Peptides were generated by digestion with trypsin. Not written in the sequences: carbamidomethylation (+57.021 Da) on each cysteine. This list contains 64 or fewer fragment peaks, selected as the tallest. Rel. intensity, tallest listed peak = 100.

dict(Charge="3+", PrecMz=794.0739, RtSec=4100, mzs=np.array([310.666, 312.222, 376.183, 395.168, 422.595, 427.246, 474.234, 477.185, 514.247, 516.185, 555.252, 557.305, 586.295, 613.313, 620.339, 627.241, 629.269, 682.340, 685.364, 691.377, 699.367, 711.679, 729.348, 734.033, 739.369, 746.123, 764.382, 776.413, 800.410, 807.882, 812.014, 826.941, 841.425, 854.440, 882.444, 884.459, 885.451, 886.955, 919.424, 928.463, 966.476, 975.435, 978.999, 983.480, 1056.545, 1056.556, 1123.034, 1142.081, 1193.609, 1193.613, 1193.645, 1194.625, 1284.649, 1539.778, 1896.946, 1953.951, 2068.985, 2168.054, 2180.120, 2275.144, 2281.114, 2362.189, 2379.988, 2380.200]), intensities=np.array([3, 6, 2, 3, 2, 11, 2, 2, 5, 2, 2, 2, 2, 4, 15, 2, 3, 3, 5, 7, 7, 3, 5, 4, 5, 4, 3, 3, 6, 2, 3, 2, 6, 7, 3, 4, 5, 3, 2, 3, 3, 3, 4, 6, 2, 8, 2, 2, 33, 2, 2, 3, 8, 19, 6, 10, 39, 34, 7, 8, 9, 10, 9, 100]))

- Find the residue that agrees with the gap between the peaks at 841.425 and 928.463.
  For a gap of 87.038, the match is serine (S), with residue mass 87.032.

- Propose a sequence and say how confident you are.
  VLVDGEDISKMPIEYAPQFTK [confident]

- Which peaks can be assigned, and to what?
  {"312.22": "b3", "474.23": "int PQFT", "613.31": "b6", "620.34": "y5", "691.38": "y6", "699.37": "b13(2+)", "826.94": "y14(2+)", "841.43": "b8", "854.44": "y7", "884.46": "y15(2+)", "928.46": "b9", "966.48": "y8-NH3", "983.48": "y8", "1056.56": "b10", "1193.61": "y10", "1194.63": "y10 isotope", "1284.65": "b12", "1539.78": "y13", "1896.95": "y16", "1953.95": "y17", "2068.99": "y18", "2168.05": "y19", "2281.11": "y20", "2380.20": "prec"}

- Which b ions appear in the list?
  b3, b6, b8, b9, b10, b12 and b13.

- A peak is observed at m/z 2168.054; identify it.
  The ion at m/z 2168.054 is y19, corresponding to the last 19 residues (VDGEDISKMPIEYAPQFTK), charge 1+.